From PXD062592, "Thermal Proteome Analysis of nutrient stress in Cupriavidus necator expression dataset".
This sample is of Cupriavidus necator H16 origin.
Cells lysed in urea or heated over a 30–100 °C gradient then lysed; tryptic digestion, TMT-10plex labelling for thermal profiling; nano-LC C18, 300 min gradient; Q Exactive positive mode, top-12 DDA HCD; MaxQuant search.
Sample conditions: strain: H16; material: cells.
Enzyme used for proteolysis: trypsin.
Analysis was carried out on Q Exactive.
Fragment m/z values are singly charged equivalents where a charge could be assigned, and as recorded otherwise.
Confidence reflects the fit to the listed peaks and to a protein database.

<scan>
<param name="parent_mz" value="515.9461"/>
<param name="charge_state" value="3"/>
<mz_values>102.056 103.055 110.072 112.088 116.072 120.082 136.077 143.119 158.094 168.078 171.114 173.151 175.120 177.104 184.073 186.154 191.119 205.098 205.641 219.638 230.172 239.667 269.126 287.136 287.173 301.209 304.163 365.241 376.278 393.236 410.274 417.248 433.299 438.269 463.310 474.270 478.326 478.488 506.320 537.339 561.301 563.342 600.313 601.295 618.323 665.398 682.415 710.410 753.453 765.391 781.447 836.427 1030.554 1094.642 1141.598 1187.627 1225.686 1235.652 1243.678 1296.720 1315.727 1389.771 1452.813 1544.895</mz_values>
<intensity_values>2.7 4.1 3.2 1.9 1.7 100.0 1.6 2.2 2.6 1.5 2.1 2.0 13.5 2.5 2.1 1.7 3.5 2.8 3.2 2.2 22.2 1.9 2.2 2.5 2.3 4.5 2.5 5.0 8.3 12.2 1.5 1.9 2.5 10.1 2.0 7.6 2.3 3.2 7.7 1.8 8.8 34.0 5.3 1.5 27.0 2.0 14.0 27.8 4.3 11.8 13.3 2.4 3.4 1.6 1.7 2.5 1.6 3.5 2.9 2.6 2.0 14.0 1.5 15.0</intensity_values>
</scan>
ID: [+229.1629]-YIGFAFGSGLER [99%]
Modified residues: a TMT 6/10/11-plex tag on the N-terminus | Elemental formula: C70[13C]4H109N16[15N]O19 | Precursor error: -1.6 ppm | Intensity explained: 74% | Backbone bonds with an ion: 11 of 11 | Precursor neutral mass: 1544.816 Da
Matched peaks:
| m/z | ion |
|---|---|
| 102.056 | E immonium |
| 112.088 | R-NH3 immonium |
| 120.082 | F immonium |
| 136.077 | Y immonium |
| 143.119 | IG-CO internal |
| 158.094 | y1-NH3 |
| 171.114 | IG internal |
| 175.120 | y1 |
| 177.104 | GF-CO internal |
| 205.098 | GF internal |
| 230.172 | tag ion |
| 287.136 | y2-NH3 |
| 304.163 | y2 |
| 365.241 | a1 |
| 393.236 | b1 |
| 417.248 | y3 |
| 474.270 | y4 |
| 478.326 | a2 |
| 506.320 | b2 |
| 561.301 | y5 |
| 563.342 | b3 |
| 600.313 | y6-H2O |
| 601.295 | y6-NH3 |
| 618.323 | y6 |
| 682.415 | a4 |
| 710.410 | b4 |
| 753.453 | a5 |
| 765.391 | y7 |
| 781.447 | b5 |
| 836.427 | y8 |